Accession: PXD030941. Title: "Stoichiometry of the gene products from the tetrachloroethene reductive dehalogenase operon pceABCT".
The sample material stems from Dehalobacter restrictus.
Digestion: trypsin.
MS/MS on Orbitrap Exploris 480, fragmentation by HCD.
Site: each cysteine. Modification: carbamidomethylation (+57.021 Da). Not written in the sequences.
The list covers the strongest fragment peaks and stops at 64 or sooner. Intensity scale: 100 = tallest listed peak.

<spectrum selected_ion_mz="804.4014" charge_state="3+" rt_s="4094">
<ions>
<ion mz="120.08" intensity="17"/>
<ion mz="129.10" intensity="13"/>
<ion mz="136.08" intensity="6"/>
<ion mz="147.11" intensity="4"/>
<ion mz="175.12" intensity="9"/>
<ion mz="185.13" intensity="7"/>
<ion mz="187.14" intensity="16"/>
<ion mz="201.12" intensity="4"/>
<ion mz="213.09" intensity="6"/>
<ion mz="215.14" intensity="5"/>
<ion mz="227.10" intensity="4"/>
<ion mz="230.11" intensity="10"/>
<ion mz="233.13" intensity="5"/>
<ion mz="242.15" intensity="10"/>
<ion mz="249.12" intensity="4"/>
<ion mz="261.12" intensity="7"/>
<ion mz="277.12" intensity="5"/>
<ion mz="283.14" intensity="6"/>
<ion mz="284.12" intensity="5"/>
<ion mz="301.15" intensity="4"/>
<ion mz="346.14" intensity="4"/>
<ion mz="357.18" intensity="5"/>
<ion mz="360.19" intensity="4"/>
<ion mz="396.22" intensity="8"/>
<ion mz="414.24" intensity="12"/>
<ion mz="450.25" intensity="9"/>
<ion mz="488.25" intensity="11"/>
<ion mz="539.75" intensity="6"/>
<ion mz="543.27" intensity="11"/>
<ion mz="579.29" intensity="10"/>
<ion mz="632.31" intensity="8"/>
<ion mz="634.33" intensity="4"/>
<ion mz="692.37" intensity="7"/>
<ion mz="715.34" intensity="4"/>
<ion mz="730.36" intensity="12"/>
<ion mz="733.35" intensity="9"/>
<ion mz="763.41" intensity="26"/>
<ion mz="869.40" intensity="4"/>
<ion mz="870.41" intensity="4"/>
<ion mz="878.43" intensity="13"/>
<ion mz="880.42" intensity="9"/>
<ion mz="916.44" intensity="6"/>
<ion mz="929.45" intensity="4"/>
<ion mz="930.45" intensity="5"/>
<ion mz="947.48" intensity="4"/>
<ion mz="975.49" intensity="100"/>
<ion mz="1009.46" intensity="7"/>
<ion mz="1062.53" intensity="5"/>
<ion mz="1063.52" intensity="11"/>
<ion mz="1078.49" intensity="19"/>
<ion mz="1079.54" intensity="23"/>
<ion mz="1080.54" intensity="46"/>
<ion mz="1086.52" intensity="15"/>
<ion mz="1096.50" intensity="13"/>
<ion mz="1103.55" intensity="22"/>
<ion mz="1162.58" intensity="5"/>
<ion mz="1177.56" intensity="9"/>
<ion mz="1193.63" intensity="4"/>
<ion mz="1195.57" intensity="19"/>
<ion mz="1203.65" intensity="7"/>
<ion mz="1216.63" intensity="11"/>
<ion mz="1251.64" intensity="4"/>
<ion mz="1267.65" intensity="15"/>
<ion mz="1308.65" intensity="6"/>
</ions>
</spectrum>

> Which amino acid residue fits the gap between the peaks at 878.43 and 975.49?
The residue matching the gap of 97.06 is proline (P), residue mass 97.05.

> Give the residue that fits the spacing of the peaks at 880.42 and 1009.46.
The match is glutamate (E): gap 129.04, residue mass 129.04.

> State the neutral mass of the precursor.
Evaluating 3 × (m/z − 1.00728) gives 2410.182 Da.

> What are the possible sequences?
KMGDTVTFESVIQPDALEFQR (confidence 99%)

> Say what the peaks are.
175.12 y1
450.25 y3
579.29 y4
692.37 y5
763.41 y6
878.43 y7
975.49 y8
488.25 y8^2
1103.55 y9
1216.63 y10
632.31 b6
733.35 b7
880.42 b8
1009.46 b9
1096.50 b10
1195.57 b11
1308.65 b12
1086.52 y9-17
543.27 y9-18^2
715.34 b7-18
1078.49 b10-18
539.75 b10-18^2
1177.56 b11-18
185.13 int(AL)
201.12 int(TV)
213.09 int(PD)
242.15 int(IQ)
249.12 int(TF)
277.12 int(FE)
284.12 int(PDA)
120.08 imm F